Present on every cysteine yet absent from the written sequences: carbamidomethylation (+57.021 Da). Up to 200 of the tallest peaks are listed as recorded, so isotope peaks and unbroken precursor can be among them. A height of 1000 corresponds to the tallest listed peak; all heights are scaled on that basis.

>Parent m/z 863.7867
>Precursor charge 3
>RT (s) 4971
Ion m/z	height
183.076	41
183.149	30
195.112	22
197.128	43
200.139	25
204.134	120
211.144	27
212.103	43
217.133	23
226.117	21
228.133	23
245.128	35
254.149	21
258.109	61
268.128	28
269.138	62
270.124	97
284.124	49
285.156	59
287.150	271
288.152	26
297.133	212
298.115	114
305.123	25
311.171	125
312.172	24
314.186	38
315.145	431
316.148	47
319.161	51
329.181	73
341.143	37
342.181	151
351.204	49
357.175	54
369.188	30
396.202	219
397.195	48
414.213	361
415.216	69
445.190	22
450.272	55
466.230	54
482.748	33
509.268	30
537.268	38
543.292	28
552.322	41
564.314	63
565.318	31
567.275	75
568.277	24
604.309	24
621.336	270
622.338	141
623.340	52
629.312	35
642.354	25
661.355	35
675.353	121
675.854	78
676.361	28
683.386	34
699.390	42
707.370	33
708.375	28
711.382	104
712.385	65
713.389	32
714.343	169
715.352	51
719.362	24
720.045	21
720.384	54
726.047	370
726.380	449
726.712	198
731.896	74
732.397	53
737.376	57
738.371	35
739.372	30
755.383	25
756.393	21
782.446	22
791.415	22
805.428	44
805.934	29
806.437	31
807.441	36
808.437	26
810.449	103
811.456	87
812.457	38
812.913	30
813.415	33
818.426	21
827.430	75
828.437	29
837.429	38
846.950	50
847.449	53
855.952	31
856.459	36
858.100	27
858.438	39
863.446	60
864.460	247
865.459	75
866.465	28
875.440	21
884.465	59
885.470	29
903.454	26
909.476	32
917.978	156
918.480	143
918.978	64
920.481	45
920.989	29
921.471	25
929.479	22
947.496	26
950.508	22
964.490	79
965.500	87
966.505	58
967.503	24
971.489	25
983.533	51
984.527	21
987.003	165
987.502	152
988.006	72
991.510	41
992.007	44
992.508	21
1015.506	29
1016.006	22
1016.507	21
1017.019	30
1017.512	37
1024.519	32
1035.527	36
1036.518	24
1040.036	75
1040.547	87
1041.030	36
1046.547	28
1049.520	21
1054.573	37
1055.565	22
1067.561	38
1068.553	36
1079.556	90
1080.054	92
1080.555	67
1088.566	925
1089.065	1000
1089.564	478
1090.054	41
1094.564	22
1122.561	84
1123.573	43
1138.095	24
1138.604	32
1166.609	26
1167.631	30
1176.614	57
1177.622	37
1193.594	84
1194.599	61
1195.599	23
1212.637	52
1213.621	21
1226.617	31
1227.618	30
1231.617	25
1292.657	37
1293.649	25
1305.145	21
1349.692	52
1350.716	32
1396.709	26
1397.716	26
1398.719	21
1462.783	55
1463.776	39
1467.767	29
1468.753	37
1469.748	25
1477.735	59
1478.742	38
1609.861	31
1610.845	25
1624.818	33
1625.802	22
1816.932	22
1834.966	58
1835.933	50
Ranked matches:
#1 QWVPPFPLFGQVASAHIFTFDGK (prob. 90%)
Molecular formula: C127H177N29O30; Calculated mass: 2588.3216 Da; Precursor mass error: +6.4 ppm; Share of listed intensity explained: 60%; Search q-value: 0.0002; From protein: Apolipophorin (PSYICH_LOCUS3168, A0A9P0CET2); Residues: 2797-2819; Observed mass: 2588.338 Da; Stretches of unproven order: Q1-W2, P7-L8, G10-Q11, G22-K23
Peak assignments:
183.149: int(PL-CO)
195.112: int(PP)
197.128: int(VP)
200.139: int(QV-CO)
204.134: y2+
211.144: int(PL)
217.133: int(PF-CO)
228.133: int(QV)
245.128: int(PF)
285.156: int(GQV)
287.150: a2+
288.152: a2+ M+1
297.133: b2-H2O+
298.115: b2-NH3+
315.145: b2+
316.148: b2+ M+1
319.161: y3+
329.181: int(VASA)
342.181: int(PPF)
396.202: b3-H2O+
414.213: b3+
415.216: b3+ M+1
466.230: y4+
482.748: y8++
543.292: int(PLFGQ)
552.322: int(PPFPL)
567.275: y5+
568.277: y5+ M+1
699.390: int(PPFPLF)
714.343: y6+
715.352: y6+ M+1
726.047: y20+++
726.380: y20+++ M+1
726.712: y20+++ M+2
737.376: b6-H2O+
755.383: b6+
756.393: b6+ M+1
812.913: y15++
813.415: y15++ M+1
827.430: y7+
828.437: y7+ M+1
858.100: parent-NH3+++
858.438: parent-NH3+++ M+1
917.978: y17++
918.480: y17++ M+1
918.978: y17++ M+2
964.490: y8+
965.500: y8+ M+1
966.505: y8+ M+2
967.503: y8+ M+3
991.510: y18++
992.007: y18++ M+1
992.508: y18++ M+2
1035.527: y9+
1040.036: y19++
1040.547: y19++ M+1
1079.556: y20-H2O++
1080.054: y20-H2O++ M+1
1080.555: y20-H2O++ M+2
1088.566: y20++
1089.065: y20++ M+1
1089.564: y20++ M+2
1122.561: y10+
1123.573: y10+ M+1
1138.095: y21++
1138.604: y21++ M+1
1193.594: y11+
1194.599: y11+ M+1
1195.599: y11+ M+2
1292.657: y12+
1467.767: b13+
1477.735: y14+
1478.742: y14+ M+1
1624.818: y15+
1816.932: y17-H2O+

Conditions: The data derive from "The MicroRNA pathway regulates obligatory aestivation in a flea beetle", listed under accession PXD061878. The sample material stems from Psylliodes chrysocephalus. Recorded for this sample: material: whole body, adult females (pool of 4). Enzyme: trypsin. The mass spectrometer used was Q Exactive, with HCD as the fragmentation method.